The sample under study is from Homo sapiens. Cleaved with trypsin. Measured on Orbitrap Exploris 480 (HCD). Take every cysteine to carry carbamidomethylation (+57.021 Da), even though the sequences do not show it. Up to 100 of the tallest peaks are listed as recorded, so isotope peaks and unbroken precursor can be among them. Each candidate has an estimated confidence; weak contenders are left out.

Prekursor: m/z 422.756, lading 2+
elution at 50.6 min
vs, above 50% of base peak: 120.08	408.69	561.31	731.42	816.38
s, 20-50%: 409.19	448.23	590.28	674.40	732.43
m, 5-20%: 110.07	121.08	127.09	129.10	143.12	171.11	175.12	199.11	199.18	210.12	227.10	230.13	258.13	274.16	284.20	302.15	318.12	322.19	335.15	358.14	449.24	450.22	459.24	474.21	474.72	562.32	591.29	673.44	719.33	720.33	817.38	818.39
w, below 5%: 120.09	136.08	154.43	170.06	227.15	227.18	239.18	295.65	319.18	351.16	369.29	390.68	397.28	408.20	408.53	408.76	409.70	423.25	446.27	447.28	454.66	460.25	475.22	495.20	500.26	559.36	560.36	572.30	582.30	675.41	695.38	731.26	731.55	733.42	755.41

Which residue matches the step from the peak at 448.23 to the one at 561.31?
The gap comes to 113.08. The residue that fits is leucine or isoleucine (L/I), residue mass 113.08.

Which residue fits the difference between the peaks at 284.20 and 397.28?
The two peaks differ by 113.08; this matches leucine or isoleucine (L/I), residue mass 113.08.

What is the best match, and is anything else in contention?
LGLLLCR (high, 99%)

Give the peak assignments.
y6 731.42
y4 561.31
y3 448.23
y6 iso1 732.43
y5 674.40
b3 284.20
a2 143.12
y4 iso1 562.32
b2 171.11
y1 175.12
y2 335.15
y3 iso1 449.24
y2-NH3 318.12
a4 369.29
b4 397.28

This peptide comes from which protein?
Sialoadhesin (SIGLEC1, Q9BZZ2), residues 1000 to 1006.